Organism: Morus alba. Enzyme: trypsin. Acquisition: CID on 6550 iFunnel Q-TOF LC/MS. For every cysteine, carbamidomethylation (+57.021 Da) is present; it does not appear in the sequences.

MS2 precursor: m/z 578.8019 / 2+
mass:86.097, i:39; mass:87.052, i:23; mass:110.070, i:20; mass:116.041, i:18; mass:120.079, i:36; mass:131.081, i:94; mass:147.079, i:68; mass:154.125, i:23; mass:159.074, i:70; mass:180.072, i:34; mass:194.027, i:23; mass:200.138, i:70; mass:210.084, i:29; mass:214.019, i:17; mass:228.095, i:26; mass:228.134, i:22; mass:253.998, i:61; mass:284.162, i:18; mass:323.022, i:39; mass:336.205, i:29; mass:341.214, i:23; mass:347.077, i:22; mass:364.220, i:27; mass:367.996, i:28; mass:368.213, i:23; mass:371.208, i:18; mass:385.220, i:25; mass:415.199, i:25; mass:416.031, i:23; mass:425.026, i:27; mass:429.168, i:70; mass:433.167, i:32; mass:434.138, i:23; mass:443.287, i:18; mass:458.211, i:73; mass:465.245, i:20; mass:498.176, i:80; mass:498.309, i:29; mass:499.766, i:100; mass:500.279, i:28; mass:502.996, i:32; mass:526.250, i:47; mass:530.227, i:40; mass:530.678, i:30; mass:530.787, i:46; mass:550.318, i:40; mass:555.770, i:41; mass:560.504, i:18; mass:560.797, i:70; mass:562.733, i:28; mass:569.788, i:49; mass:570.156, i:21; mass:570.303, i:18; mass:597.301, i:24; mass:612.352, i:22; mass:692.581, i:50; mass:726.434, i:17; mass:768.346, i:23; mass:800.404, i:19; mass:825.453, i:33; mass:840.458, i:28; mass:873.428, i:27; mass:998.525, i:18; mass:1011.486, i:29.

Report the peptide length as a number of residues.
11 amino acid residues.

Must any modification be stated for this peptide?
None.

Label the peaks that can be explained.
385.220 y3
498.309 y4
612.352 y5
840.458 y7
998.525 y9
499.766 y9^2
159.074 b2
873.428 b9
228.095 b3-H2O
131.081 a2
569.788 precursor-H2O^2
86.097 imm. L/I
110.070 imm. H

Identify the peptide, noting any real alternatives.
ASSADLNLTHK
Estimated probability: 0.99

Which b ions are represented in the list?
b2 and b9.

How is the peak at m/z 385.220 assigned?
That's y3 at m/z 385.220, in other words the last 3 residues (THK), charge 1+.

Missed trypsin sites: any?
None were missed.